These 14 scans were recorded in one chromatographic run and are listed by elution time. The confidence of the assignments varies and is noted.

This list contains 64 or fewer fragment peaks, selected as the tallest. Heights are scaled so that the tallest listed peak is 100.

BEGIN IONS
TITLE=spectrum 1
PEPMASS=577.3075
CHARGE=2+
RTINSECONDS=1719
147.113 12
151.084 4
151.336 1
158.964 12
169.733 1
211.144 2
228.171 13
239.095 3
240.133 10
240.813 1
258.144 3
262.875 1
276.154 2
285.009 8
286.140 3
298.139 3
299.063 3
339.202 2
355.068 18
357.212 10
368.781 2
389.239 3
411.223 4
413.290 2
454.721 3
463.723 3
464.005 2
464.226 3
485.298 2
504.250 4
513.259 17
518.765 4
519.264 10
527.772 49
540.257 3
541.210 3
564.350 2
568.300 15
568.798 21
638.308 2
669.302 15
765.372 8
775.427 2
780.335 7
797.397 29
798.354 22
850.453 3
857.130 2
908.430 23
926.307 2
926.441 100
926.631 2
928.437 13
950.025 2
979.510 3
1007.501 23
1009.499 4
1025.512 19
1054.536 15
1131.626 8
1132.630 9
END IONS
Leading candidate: VKEKEELEK and a sodium ion in place of a proton (+21.982 Da), position not fixed by the fragments - 90%
Measured neutral mass: 1152.600 Da
Identified fragments: [(147.113, "y1"), (211.144, "b2-NH3"), (228.171, "b2"), (258.144, "y2-H2O"), (276.154, "y2"), (339.202, "b3-H2O"), (357.212, "b3"), (389.239, "y3"), (454.721, "y7-H2O++"), (463.723, "y7++"), (464.226, "y7++ M+1"), (504.250, "b8++"), (518.765, "y8-H2O++"), (519.264, "y8-NH3++"), (527.772, "y8++"), (540.257, "y4"), (568.300, "precursor-H2O++"), (568.798, "precursor-NH3++"), (669.302, "y5"), (765.372, "b6"), (797.397, "y6"), (908.430, "y7-H2O"), (926.441, "y7"), (979.510, "a8"), (1007.501, "b8"), (1054.536, "y8")]

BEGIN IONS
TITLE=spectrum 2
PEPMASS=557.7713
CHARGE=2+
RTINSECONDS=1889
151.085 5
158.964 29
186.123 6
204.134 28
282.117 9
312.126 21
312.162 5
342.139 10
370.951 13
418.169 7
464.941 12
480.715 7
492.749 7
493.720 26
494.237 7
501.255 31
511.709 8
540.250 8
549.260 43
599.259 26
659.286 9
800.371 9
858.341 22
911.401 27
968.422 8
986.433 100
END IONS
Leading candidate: KGESSVSVDGK and a sodium ion in place of a proton (+21.982 Da), position not fixed by the fragments - 90%
Measured neutral mass: 1113.528 Da
Identified fragments: [(186.123, "b2"), (204.134, "y2"), (493.720, "y10++"), (800.371, "y8"), (911.401, "b9"), (968.422, "b10"), (986.433, "y10")]

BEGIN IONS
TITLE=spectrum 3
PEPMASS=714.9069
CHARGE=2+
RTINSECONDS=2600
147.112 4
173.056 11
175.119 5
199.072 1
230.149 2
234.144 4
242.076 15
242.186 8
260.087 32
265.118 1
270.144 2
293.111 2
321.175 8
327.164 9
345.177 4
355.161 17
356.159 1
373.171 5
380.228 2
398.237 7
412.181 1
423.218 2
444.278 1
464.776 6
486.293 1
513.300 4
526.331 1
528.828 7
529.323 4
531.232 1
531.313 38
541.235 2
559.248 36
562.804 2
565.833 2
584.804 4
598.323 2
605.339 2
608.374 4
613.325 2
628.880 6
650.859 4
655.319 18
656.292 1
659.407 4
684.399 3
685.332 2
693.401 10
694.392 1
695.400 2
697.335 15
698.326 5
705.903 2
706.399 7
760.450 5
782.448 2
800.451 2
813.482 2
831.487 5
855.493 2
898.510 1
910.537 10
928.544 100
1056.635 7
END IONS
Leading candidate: [Carbamyl]-ESLKPATKPLSSK - 90%
Calculated monoisotopic mass: 1427.7984 Da | Matched intensity: 68% | Bond coverage: 11 of 12 | Measured neutral mass: 1427.799 Da | Order taken from the database: P9-L10
Identified fragments: [(147.112, "y1"), (173.056, "b1"), (230.149, "int TK"), (234.144, "y2"), (242.076, "b2-H2O"), (242.186, "int LK"), (260.087, "b2"), (270.144, "int PAT"), (321.175, "y3"), (345.177, "a3"), (355.161, "b3-H2O"), (373.171, "b3"), (398.237, "int KPAT"), (464.776, "y9++"), (513.300, "y5-H2O"), (528.828, "y10++"), (531.313, "y5"), (598.323, "b5"), (608.374, "int PATKPL"), (628.880, "y12++"), (659.407, "y6"), (705.903, "precursor-H2O++"), (706.399, "precursor-NH3++"), (760.450, "y7"), (813.482, "y8-H2O"), (831.487, "y8"), (910.537, "y9-H2O"), (928.544, "y9"), (1056.635, "y10")]

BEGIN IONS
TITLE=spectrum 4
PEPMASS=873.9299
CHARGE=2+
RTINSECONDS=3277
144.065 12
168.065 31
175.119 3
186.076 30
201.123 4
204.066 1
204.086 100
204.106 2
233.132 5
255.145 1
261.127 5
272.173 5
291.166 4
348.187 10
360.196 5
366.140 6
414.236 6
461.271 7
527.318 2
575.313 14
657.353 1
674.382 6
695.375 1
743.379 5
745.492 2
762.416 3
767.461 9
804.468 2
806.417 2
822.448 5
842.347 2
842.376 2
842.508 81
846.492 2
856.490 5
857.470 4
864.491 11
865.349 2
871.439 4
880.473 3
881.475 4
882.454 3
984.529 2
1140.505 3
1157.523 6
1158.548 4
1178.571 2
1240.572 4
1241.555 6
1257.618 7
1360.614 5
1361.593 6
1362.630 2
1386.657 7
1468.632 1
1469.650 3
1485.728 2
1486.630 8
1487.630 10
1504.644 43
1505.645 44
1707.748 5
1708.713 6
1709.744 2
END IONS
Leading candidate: M[Oxidation]LVEGSELQSGAQQPR picked at isotope +1 - 90%
Calculated monoisotopic mass: 1744.8414 Da | Matched intensity: 9% | Bond coverage: 8 of 15 | Measured neutral mass: 1745.845 Da (M+1 peak) | Order taken from the database: M1-L2, G5-E7, S10-Q14
Identified fragments: [(175.119, "y1"), (233.132, "a2"), (255.145, "y2-NH3"), (261.127, "b2"), (272.173, "y2"), (360.196, "b3"), (743.379, "y7"), (871.439, "y8"), (984.529, "y9"), (1257.618, "y12"), (1386.657, "y13"), (1485.728, "y14")]

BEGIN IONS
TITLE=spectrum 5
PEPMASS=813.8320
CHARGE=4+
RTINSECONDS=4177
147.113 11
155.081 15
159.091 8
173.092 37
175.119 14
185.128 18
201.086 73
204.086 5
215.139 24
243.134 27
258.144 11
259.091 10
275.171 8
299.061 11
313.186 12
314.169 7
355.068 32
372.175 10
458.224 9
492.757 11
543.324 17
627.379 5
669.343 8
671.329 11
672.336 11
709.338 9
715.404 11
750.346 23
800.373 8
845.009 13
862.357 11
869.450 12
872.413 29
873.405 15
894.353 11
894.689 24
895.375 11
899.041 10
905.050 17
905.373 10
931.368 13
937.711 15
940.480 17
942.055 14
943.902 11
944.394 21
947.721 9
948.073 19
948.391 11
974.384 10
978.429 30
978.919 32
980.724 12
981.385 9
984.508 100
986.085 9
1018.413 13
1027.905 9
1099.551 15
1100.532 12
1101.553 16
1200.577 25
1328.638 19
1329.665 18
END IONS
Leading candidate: AELEEMEETHPS[Phospho]DEEGEETKAESFYQK - 70%; else AELEEMEET[Phospho]HPSDEEGEETKAESFYQK - 10%
The fragments leave the site open.
Measured neutral mass: 3251.299 Da
Identified fragments (first sequence): [(147.113, "y1"), (173.092, "a2"), (201.086, "b2"), (258.144, "y2-NH3"), (275.171, "y2"), (314.169, "b3"), (372.175, "int ELE"), (672.336, "y5"), (872.413, "y7"), (894.353, "y22+++"), (894.689, "y22+++ M+1"), (978.429, "y17-H3PO4++"), (1018.413, "y17-H2O++"), (1101.553, "y9")]

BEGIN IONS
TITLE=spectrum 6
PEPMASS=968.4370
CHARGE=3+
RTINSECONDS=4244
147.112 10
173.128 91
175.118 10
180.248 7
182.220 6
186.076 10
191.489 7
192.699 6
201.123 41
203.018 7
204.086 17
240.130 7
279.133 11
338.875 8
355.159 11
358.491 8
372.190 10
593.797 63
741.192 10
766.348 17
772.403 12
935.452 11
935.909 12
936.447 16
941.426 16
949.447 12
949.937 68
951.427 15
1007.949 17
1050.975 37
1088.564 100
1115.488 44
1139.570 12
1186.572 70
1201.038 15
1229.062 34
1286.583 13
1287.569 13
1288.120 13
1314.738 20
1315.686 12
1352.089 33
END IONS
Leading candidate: TVMDGGLESDGPNVTEN[Deamidated]GLEDESRPQR - 90%
Calculated monoisotopic mass: 2902.2887 Da | Matched intensity: 58% | Bond coverage: 10 of 26 | Measured neutral mass: 2902.289 Da | Order taken from the database: T1-V2, G5-L7, S9-D10, G11-V14, T15-N17, G18-D21, E22-Q26
Identified fragments: [(173.128, "a2"), (175.118, "y1"), (201.123, "b2"), (593.797, "y10++"), (766.348, "y13++"), (772.403, "y6"), (941.426, "y17-NH3++"), (949.937, "y17++"), (1050.975, "y19++"), (1115.488, "y20++"), (1186.572, "y10"), (1229.062, "y23++"), (1286.583, "y24++"), (1352.089, "y25++")]

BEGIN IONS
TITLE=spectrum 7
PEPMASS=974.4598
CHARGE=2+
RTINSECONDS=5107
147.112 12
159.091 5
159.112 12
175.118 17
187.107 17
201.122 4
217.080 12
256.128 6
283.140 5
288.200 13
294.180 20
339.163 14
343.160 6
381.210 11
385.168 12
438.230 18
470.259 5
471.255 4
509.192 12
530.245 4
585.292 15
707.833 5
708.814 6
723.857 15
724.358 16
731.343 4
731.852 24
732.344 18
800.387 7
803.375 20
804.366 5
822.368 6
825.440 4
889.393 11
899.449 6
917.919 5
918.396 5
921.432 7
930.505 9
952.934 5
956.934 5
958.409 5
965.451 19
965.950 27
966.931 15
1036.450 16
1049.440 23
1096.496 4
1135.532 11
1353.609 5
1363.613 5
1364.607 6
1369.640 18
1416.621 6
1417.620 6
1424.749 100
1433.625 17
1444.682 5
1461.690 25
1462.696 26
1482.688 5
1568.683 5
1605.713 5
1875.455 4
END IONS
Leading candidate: LGGDGSPTQVDVSQFGSFK with a sodium ion in place of a proton (+21.982 Da); the site is not settled - 90%
Measured neutral mass: 1946.905 Da
Identified fragments: [(147.112, "y1"), (294.180, "y2"), (343.160, "b4"), (381.210, "y3"), (438.230, "y4"), (585.292, "y5"), (731.343, "y13++"), (800.387, "y7"), (803.375, "y15++"), (889.393, "y17++"), (899.449, "y8"), (917.919, "y18++"), (965.451, "precursor-H2O++"), (965.950, "precursor-NH3++"), (1036.450, "y9"), (1049.440, "b11"), (1135.532, "y10"), (1363.613, "b14"), (1364.607, "b14 M+1"), (1444.682, "y13-NH3"), (1461.690, "y13"), (1462.696, "y13 M+1"), (1605.713, "y15")]

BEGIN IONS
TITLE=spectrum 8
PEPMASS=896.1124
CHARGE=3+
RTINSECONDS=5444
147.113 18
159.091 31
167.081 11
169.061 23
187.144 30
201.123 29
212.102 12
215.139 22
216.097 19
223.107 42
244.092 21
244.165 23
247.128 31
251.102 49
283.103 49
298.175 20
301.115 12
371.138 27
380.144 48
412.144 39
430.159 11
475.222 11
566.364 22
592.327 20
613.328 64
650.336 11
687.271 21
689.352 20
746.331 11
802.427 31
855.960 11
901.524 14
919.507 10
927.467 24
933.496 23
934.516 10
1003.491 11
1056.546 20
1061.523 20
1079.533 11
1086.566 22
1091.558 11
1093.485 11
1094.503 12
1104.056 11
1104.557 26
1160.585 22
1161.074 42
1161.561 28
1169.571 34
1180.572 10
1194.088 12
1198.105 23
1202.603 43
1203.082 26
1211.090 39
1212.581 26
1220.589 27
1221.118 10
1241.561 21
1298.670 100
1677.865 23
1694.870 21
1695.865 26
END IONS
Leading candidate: QDSQGQKTEPLQ[Deamidated]ALPEGPAHCPKPK picked at isotope +1 - 20%; else QDSQGQKTEPLQALPEGPAHCPKPK picked at isotope +2 - 10%
The extra dalton could be deamidation or an isotope peak.
Measured neutral mass: 2685.315 Da (M+1 peak)
Identified fragments (first sequence): [(147.113, "y1"), (216.097, "a2"), (244.092, "b2"), (244.165, "y2"), (1160.585, "y11"), (1212.581, "b11")]

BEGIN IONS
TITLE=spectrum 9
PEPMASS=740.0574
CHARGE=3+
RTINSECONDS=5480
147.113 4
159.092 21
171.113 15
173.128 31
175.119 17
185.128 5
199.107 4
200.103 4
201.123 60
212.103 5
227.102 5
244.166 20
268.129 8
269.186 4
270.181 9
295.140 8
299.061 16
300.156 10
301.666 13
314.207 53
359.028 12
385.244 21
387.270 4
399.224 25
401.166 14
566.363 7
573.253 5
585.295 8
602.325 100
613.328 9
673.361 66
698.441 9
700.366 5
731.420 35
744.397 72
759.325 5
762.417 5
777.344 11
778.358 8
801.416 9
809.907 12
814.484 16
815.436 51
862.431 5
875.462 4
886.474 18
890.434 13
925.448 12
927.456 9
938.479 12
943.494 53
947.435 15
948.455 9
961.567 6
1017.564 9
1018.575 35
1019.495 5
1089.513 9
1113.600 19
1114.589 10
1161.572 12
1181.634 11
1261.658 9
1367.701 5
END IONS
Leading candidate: SLLAPTSDTAFGLGAAAAPTSAAR picked at isotope +1 - 99%
Calculated monoisotopic mass: 2216.1437 Da | Matched intensity: 58% | Bond coverage: 12 of 23 | Measured neutral mass: 2217.150 Da (M+1 peak) | Order taken from the database: S1-L2, P5-F11, P19-A23
Identified fragments: [(171.113, "int GL"), (173.128, "a2"), (175.119, "y1"), (185.128, "int LA"), (199.107, "int PT"), (200.103, "int GAA"), (201.123, "b2"), (301.666, "y6++"), (314.207, "b3"), (385.244, "b4"), (401.166, "int PTSD"), (573.253, "int PTSDTA"), (585.295, "y6-NH3"), (602.325, "y6"), (673.361, "y7"), (744.397, "y8"), (815.436, "y9"), (886.474, "y10"), (943.494, "y11"), (1113.600, "y13"), (1161.572, "b12")]

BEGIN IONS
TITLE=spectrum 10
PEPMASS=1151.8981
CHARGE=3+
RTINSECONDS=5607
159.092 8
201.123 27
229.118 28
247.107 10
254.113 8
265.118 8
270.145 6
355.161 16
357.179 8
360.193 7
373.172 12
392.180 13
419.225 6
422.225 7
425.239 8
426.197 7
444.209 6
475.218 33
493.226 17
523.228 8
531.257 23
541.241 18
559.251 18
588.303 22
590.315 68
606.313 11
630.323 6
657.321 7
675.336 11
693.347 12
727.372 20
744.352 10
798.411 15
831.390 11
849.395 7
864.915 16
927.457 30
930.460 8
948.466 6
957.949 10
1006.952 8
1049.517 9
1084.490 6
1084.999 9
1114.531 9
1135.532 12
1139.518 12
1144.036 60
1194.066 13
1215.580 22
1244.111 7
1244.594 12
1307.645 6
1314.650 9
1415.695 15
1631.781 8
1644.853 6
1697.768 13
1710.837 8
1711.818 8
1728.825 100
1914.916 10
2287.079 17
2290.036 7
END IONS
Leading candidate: IASFEEASLQLMSHIEQFLDTNETLYFM[Oxidation]K picked at isotope +2 - 25%; else HMHRINQLTGANITVYHTFHDEVDEYRR picked at isotope +1 - 20%
Another sequence also explains some of the peaks.
Measured neutral mass: 3452.672 Da (M+2 peak)
Identified fragments (first sequence): [(419.225, "b4"), (531.257, "y8++"), (930.460, "b9-H2O"), (948.466, "b9"), (957.949, "b17++"), (1244.111, "b22-H2O++"), (1244.594, "b22-NH3++"), (1415.695, "b25-H2O++"), (1914.916, "b17")]

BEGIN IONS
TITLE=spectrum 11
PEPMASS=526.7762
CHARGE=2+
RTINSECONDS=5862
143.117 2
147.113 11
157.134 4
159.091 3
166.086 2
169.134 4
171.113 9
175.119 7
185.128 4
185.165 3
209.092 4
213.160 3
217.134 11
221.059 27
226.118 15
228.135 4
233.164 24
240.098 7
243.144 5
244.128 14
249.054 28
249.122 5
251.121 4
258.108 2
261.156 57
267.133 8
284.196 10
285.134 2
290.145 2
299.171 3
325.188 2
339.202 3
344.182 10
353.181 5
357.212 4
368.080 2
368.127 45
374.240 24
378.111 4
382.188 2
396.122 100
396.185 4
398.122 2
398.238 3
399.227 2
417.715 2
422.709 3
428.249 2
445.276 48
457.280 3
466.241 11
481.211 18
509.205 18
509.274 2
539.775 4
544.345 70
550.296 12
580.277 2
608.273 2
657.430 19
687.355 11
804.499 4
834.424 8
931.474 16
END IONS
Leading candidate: C[Trioxidation]PFIVALNK - 85%
Calculated monoisotopic mass: 1051.5372 Da | Matched intensity: 74% | Bond coverage: 7 of 8 | Measured neutral mass: 1051.538 Da | Order taken from the database: C1-P2
Identified fragments: [(143.117, "int VA-CO"), (147.113, "y1"), (157.134, "int AL-CO"), (171.113, "int VA"), (185.128, "int AL"), (185.165, "int IV-CO"), (213.160, "int IV"), (221.059, "a2"), (228.135, "int LN"), (243.144, "y2-H2O"), (244.128, "y2-NH3"), (249.054, "b2"), (261.156, "y2"), (284.196, "int IVA"), (299.171, "int ALN"), (357.212, "y3-NH3"), (368.127, "a3"), (374.240, "y3"), (378.111, "b3-H2O"), (396.122, "b3"), (398.238, "int VALN"), (428.249, "y4-NH3"), (445.276, "y4"), (457.280, "int PFIV"), (481.211, "a4"), (509.205, "b4"), (544.345, "y5"), (580.277, "a5"), (608.273, "b5"), (657.430, "y6"), (804.499, "y7")]

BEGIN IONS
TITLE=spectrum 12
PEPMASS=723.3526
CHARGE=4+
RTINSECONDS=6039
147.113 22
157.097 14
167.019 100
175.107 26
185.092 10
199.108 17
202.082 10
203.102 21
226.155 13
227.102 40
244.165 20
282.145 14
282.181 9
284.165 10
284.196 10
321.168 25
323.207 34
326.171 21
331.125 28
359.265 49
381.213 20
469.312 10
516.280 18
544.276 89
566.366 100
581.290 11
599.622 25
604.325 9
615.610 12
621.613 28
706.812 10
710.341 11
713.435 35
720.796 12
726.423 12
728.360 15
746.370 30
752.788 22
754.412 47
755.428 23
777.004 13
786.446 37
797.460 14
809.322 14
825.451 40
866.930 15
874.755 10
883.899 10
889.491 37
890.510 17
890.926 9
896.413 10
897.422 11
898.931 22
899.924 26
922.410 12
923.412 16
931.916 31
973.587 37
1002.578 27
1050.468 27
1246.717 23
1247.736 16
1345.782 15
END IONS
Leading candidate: FAIYETMRDYMTKDSQGPLPFYSK picked at isotope +2 - 30%
Measured neutral mass: 2889.381 Da (M+2 peak)
Identified fragments: [(147.113, "y1"), (199.108, "y3++"), (321.168, "y5++"), (544.276, "y4"), (754.412, "y6")]

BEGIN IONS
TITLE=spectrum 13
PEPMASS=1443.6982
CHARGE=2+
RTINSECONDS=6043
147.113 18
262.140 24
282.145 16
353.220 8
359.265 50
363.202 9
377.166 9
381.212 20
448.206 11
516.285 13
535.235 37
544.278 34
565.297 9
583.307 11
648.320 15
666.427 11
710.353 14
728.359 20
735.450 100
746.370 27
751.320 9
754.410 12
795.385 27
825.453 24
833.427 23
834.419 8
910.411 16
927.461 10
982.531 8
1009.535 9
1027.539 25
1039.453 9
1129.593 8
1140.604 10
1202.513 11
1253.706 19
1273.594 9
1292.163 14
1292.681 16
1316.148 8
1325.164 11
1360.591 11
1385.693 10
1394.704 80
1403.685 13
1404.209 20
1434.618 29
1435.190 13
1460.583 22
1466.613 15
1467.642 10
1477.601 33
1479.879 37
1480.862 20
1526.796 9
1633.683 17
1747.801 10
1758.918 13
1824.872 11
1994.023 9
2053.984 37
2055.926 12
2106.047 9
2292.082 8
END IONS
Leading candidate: VLSPLRS[Phospho]PPLIGSESAYEDFLSADDK - 90%
Calculated monoisotopic mass: 2885.3736 Da | Matched intensity: 47% | Bond coverage: 16 of 25 | Measured neutral mass: 2885.382 Da | Order taken from the database: V1-R6, G12-E14, S15-A16
Identified fragments: [(147.113, "y1"), (262.140, "y2"), (377.166, "y3"), (448.206, "y4"), (535.235, "y5"), (648.320, "y6"), (666.427, "b6"), (735.450, "b7-H3PO4"), (795.385, "y7"), (833.427, "b7"), (834.419, "b16-NH3++"), (910.411, "y8"), (1009.535, "b9-H2O"), (1027.539, "b9"), (1039.453, "y9"), (1140.604, "b10"), (1202.513, "y10"), (1253.706, "b11"), (1360.591, "y12"), (1394.704, "precursor-H3PO4++"), (1435.190, "precursor-NH3++"), (1526.796, "b14"), (1633.683, "y15"), (1994.023, "b19-H3PO4"), (2053.984, "y19")]

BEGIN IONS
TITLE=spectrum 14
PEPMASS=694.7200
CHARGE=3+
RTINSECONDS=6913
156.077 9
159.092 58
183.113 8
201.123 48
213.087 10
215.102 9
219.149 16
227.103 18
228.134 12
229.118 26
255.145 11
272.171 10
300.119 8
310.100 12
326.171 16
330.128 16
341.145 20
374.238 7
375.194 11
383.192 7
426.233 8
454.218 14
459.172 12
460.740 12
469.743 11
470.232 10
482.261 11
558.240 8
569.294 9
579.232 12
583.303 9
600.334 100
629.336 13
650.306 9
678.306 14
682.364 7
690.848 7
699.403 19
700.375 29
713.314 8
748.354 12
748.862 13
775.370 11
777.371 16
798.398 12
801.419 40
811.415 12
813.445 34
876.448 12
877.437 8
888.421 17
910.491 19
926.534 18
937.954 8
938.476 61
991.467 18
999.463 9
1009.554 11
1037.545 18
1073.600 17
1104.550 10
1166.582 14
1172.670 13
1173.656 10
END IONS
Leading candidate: N[Deamidated]LISPDLGVVFLNVPENLK - 95%
Calculated monoisotopic mass: 2081.1409 Da | Matched intensity: 37% | Bond coverage: 9 of 18 | Measured neutral mass: 2081.138 Da | Order taken from the database: N1-L2, I3-G8, P15-E16, N17-K19
Identified fragments: [(201.123, "a2"), (229.118, "b2"), (300.119, "int SPD"), (326.171, "int PDL"), (341.145, "int PEN"), (374.238, "y3"), (383.192, "int PDLG"), (482.261, "int PDLGV"), (583.303, "y5-NH3"), (600.334, "y5"), (699.403, "y6"), (811.415, "b8"), (813.445, "y7"), (910.491, "b9"), (926.534, "y8"), (1009.554, "b10"), (1073.600, "y9"), (1172.670, "y10")]

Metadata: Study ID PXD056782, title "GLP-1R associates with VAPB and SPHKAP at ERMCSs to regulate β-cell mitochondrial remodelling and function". Biological source: Rattus norvegicus. Recorded for this sample: material: beta cell line (insulinoma cells); extract: anti-FLAG co-immunoprecipitate, on-bead tryptic digest. Proteolysis: trypsin. Run on Q Exactive, fragmented with HCD.